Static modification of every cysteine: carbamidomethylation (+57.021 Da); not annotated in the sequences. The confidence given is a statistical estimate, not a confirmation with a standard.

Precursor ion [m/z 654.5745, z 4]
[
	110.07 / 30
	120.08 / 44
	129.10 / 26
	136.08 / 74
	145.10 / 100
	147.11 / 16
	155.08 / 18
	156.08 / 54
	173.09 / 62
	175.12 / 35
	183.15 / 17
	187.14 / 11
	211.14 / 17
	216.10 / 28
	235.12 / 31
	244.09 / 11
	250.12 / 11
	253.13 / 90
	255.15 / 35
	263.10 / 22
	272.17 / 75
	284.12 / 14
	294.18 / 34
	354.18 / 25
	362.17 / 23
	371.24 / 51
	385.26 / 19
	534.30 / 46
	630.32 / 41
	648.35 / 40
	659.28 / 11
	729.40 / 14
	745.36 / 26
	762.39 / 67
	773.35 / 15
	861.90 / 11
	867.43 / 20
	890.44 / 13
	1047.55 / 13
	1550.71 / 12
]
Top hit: TASQM(ox)AAFVGNHHTVATINNYVPR
Confidence in the match: 0.90
PTMs: oxidation on M5 | Chemical formula: C113H175N35O35S | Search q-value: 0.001 | Measured neutral mass: 2614.269 Da | Order taken from the database: T1-A2, S3-V15, A16-I18
Identified fragments:
[
	110.07 / 30 = Imm-H
	120.08 / 44 = Imm-F
	129.10 / 26 = unassigned
	136.08 / 74 = Imm-Y
	145.10 / 100 = a2
	147.11 / 16 = unassigned
	155.08 / 18 = b2-H2O
	156.08 / 54 = unassigned
	173.09 / 62 = b2
	175.12 / 35 = y1
	183.15 / 17 = unassigned
	187.14 / 11 = unassigned
	211.14 / 17 = unassigned
	216.10 / 28 = internal SQ
	235.12 / 31 = unassigned
	244.09 / 11 = unassigned
	250.12 / 11 = unassigned
	253.13 / 90 = unassigned
	255.15 / 35 = y2-NH3
	263.10 / 22 = unassigned
	272.17 / 75 = y2
	284.12 / 14 = unassigned
	294.18 / 34 = unassigned
	354.18 / 25 = unassigned
	362.17 / 23 = unassigned
	371.24 / 51 = y3
	385.26 / 19 = unassigned
	534.30 / 46 = y4
	630.32 / 41 = unassigned
	648.35 / 40 = y5
	659.28 / 11 = b7-H2O
	729.40 / 14 = unassigned
	745.36 / 26 = y6-NH3
	762.39 / 67 = y6
	773.35 / 15 = unassigned
	861.90 / 11 = b17-H2O(2+)
	867.43 / 20 = unassigned
	890.44 / 13 = unassigned
	1047.55 / 13 = y9
	1550.71 / 12 = b15-H2O
]

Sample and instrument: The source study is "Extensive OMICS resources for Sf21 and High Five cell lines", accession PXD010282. Species in the dataset: Spodoptera frugiperda and Trichoplusia ni. The sample: strain: Sf21; material: cells; extract: tryptic peptides, high pH reversed-phase prefractionated; method: MaxQuant Andromeda peak list, HCD FTMS. The digest was prepared with trypsin. Processing: isotope clusters collapsed and converted to charge 1; other peaks left as measured.